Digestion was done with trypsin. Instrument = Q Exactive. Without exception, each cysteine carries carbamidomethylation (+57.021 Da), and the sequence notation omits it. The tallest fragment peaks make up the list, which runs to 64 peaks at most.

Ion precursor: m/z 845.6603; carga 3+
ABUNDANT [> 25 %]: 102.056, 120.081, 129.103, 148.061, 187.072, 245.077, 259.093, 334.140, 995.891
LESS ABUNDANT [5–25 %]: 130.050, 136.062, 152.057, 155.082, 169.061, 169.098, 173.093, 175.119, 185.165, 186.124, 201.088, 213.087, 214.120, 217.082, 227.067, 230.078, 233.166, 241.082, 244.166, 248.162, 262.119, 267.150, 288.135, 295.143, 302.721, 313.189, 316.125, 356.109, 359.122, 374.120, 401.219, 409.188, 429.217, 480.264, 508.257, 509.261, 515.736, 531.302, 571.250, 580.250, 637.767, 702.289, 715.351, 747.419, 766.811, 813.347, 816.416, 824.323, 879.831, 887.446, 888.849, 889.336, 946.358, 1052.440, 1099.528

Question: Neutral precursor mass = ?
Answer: 2533.959 Da, which is the difference m/z − 1.00728 multiplied by 3.

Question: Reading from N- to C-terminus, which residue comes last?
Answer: R (arginine).

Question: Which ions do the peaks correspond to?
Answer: [(175.12, "y1 +R"), (531.30, "y4 +ARE"), (187.07, "b2 +EG"), (334.14, "b3 +F"), (715.35, "y6-H3PO4"), (515.74, "y9-H3PO4++"), (580.25, "y10-H3PO4++"), (637.77, "y11-H3PO4++"), (702.29, "y12-H3PO4++"), (766.81, "y13-H3PO4++"), (824.32, "y14-H3PO4++"), (888.85, "y15-H3PO4++"), (946.36, "y16-H3PO4++"), (995.89, "y17-H3PO4++"), (1052.44, "y18-H3PO4++"), (169.06, "b2-H2O"), (316.13, "b3-H2O"), (429.22, "b4-H2O"), (102.06, "a1"), (173.09, "internal EA-CO"), (201.09, "internal EA"), (217.08, "internal DE-CO"), (227.07, "internal DE-H2O"), (241.08, "internal EE-H2O"), (245.08, "internal DE"), (259.09, "internal EE"), (356.11, "internal EDE-H2O"), (374.12, "internal EDE"), (120.08, "imm(F)")]

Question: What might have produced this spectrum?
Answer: EGFIVDEDEEDEAEDS[Phospho]DARER
Confidence: 0.99
Competing matches: none close